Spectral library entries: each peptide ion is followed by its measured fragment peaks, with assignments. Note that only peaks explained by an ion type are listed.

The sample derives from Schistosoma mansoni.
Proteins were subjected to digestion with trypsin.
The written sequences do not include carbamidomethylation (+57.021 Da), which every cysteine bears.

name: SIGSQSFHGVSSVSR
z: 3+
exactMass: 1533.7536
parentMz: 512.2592
mass_to_charge: [1334.6542, 1316.6340, 1062.5312, 975.5025, 828.4318, 811.4037, 810.4250, 691.3730, 634.3525, 535.2836, 448.2506, 429.1895, 361.2195, 360.1509, 285.1354, 273.1197, 262.1511, 258.1448, 255.1082, 245.1242, 216.0980, 201.1231, 198.0868, 195.0879, 175.1190, 173.1284, 145.0604, 127.0502, 120.0809, 110.0693]
rel: [7, 3, 17, 12, 50, 2, 1, 64, 8, 16, 3, 1, 1, 3, 2, 1, 2, 2, 2, 2, 3, 10, 2, 3, 6, 100, 2, 1, 3, 12]
ion: ["y13", "y13-H2O", "y10", "y9", "y8", "y8-NH3", "y8-H2O", "y7", "y6", "y5", "y4", "SFHG internal", "y3", "GSQS internal", "FH internal", "GSQ internal", "y2", "b3", "GSQ-H2O internal", "y2-NH3", "SQ internal", "b2", "SQ-H2O internal", "HG internal", "y1", "a2", "GS internal", "GS-H2O internal", "F immonium", "H immonium"]
Probability: 99%